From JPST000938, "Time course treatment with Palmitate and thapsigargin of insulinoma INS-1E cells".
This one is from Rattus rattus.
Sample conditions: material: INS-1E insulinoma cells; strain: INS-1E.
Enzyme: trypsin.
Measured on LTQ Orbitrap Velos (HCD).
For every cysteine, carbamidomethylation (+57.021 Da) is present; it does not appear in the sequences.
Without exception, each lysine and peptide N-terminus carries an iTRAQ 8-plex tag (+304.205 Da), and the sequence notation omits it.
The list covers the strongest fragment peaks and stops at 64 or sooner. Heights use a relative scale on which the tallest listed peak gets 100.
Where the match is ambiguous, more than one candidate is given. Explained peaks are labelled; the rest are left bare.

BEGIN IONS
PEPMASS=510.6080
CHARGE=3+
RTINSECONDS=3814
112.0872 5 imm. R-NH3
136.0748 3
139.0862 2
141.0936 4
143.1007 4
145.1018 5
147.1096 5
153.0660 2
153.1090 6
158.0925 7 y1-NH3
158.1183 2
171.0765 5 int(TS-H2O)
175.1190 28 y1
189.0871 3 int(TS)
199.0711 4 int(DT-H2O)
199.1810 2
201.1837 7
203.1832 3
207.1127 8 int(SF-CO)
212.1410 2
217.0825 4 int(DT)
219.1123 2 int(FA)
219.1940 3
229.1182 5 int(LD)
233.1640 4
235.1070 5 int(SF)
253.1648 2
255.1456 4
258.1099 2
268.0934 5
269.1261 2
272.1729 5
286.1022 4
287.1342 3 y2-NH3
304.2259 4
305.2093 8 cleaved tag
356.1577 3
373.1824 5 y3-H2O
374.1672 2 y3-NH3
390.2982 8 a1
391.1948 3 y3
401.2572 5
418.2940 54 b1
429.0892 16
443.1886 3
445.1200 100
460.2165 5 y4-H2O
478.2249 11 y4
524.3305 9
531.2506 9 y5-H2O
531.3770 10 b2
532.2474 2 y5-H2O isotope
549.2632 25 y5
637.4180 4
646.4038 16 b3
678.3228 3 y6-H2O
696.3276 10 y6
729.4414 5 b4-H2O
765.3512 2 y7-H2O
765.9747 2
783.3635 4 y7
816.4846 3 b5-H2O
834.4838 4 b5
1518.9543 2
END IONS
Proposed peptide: LLDTSFASSER
Confidence: 99%
Modifications: only the fixed ones
Molecular formula: C59[13C]7H108N17[15N]O23
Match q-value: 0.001
Protein: Protein bassoon (Bsn, O88778)
Order not shown by the fragments: S9-E10